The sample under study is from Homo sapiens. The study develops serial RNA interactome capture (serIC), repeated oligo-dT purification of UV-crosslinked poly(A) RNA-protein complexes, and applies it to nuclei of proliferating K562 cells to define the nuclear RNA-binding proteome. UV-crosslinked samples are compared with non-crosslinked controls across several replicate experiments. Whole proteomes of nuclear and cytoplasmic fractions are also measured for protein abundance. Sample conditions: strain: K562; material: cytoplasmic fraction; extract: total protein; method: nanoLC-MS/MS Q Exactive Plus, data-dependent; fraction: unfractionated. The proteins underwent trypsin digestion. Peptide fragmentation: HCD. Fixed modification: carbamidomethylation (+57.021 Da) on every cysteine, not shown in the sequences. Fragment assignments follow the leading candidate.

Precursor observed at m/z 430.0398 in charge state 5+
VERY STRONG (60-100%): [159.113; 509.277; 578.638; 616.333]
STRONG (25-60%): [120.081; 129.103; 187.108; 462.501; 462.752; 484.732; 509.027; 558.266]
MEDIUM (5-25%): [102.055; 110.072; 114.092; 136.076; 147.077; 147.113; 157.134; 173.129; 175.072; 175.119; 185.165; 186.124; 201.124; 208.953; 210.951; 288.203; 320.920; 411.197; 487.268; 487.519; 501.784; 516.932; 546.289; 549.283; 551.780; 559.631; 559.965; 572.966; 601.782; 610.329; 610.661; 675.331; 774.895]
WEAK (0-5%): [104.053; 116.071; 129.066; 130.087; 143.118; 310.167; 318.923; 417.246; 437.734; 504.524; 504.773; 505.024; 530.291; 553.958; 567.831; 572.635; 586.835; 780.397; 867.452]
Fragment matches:
175.119: y1
288.203: y2
417.246: y3
546.289: y4
675.331: y5
437.734: y7 2+
501.784: y8 2+
774.895: y13 2+
516.932: y13 3+
559.631: y14 3+
867.452: y15 2+
578.638: y15 3+
616.333: y16 3+
201.124: b2
173.129: a2
102.055: imm(E)
104.053: imm(M)
559.965: y14 3+ 13C
Suggested sequence: ISVLGKGSMRDKAKEEELR
Posterior probability: 99%
Chemical formula: C90H160N28O30S | Monoisotopic mass: 2145.1576 Da | Matched intensity: 29% | Backbone bonds with an ion: 12 of 18 | From protein: KH domain-containing, RNA-binding, signal transduction-associated protein 1 (KHDRBS1, Q07666) | Residues: 195-213 | Taxon: Homo sapiens | Precursor neutral mass: 2145.163 Da | Stretches of unproven order: I1-S2, G7-D11, A13-K14